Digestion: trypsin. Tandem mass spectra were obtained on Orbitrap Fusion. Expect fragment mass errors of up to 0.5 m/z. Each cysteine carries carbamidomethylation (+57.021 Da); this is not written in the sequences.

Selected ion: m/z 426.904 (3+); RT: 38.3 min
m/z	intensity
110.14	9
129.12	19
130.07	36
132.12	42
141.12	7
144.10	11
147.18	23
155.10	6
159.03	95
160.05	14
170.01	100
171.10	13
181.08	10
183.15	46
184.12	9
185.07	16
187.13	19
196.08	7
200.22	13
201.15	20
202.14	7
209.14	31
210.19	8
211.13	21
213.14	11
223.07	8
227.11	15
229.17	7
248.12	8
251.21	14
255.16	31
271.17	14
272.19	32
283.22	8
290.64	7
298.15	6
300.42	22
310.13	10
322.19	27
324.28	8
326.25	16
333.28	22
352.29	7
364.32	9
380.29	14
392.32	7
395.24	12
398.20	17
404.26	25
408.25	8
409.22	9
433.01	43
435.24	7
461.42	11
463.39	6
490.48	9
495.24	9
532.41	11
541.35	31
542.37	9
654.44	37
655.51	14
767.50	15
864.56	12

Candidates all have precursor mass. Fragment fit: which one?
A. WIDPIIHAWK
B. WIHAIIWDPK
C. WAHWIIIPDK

WIDPIIHAWK (A).

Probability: 0.99
Annotated peaks:
m/z 147.18: y1
m/z 333.28: y2
m/z 404.26: y3
m/z 541.35: y4
m/z 271.17: y4++
m/z 654.44: y5
m/z 767.50: y6
m/z 864.56: y7
m/z 433.01: y7++
m/z 490.48: y8++
m/z 129.12: y1-H2O
m/z 272.19: a2
m/z 110.14: imm. H
m/z 159.03: imm. W
m/z 542.37: y4 isotope
m/z 655.51: y5 isotope